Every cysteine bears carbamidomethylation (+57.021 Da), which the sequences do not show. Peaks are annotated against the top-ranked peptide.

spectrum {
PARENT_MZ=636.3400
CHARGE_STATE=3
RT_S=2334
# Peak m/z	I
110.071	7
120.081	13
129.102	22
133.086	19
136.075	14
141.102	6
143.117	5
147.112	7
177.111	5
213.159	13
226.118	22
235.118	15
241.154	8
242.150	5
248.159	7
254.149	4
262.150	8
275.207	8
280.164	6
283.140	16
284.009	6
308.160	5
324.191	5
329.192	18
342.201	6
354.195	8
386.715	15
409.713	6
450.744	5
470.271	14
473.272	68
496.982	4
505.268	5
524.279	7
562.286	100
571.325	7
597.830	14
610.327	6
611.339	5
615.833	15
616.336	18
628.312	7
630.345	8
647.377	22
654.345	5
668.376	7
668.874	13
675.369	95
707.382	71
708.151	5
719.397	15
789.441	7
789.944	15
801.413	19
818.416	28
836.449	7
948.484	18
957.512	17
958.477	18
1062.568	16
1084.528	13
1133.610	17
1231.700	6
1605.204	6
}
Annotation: y1 +K at 147.112, y2 +T at 248.159, y4 +PQ at 473.272, y5 +H at 610.327, y6 +P at 707.382, y6^2 at 354.195, y10 at 1062.568, y11 +A at 1133.610, y12^2 +P at 615.833, y1-H2O at 129.102, y7-NH3 at 818.416, y7-NH3^2 at 409.713, internal PAG at 226.118, internal PAGG at 283.140, internal PAGGIQ at 524.279, immonium H at 110.071, immonium Y at 136.075, y12^2 iso1 at 616.336
Top candidate: (+42.01)-ISTYGLPAGGIQPHPQTK (confidence 90%)
Calculated mass: 1905.9949 Da
Precursor mass error: +1.7 ppm
Source protein: CD2-associated protein (CD2AP, Q9Y5K6)
Protein positions: 85-102
Taxon: Homo sapiens
Measured neutral mass: 1905.998 Da
Residues whose order the peaks leave open: I1-L6, G9-Q12, P15-Q16

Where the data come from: The sample derives from Homo sapiens. Protein cleavage by trypsin. Peptide fragmentation: HCD.